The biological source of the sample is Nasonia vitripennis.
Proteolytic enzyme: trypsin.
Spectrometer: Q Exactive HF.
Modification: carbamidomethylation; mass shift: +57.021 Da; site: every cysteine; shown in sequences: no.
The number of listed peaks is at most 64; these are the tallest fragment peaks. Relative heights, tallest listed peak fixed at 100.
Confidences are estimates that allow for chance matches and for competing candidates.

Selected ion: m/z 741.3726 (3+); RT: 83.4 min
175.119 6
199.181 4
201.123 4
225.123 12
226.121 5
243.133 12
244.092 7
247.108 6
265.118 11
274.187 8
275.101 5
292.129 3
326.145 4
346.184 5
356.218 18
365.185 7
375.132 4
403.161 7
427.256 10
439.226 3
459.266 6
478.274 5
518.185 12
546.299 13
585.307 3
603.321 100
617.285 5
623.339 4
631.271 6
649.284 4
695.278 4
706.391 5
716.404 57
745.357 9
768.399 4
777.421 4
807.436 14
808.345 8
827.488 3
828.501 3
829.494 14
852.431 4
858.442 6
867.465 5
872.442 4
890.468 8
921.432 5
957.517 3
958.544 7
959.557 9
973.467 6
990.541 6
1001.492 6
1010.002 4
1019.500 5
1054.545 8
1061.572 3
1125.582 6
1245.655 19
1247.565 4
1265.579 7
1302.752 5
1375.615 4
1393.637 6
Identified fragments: 175.119 y1 +R; 346.184 y3 +NG; 459.266 y4 +I; 546.299 y5 +S; 603.321 y6 +G; 716.404 y7 +I; 829.494 y8 +L; 649.284 b5; 890.468 b7 +KL; 1019.500 b8 +E; 1265.579 b10 +MD; 1393.637 b11 +Q; 585.307 y6-H2O; 275.101 b2-H2O; 403.161 b3-H2O; 518.185 b4-H2O; 631.271 b5-H2O; 872.442 b7-H2O; 1001.492 b8-H2O; 1247.565 b10-H2O; 1375.615 b11-H2O; 745.357 b12-NH3^2; 265.118 a2; 201.123 internal-SI; 225.123 internal-LE-H2O; 243.133 internal-LE; 244.092 internal-QD; 292.129 internal-YQ; 375.132 internal-MDQ
ID: EYQDLKLEMDQLIGSINGR
Assignment confidence: 0.99
Calculated monoisotopic mass: 2221.1049 Da | Bond coverage: 11 of 18 | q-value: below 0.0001 | Source protein: Trehalose-6-phosphate synthase (100120006, A0A7M7IZH9) | Species: Nasonia vitripennis | Residues the ladder does not order: E1-L5, K6-L7, M9-D10, N17-G18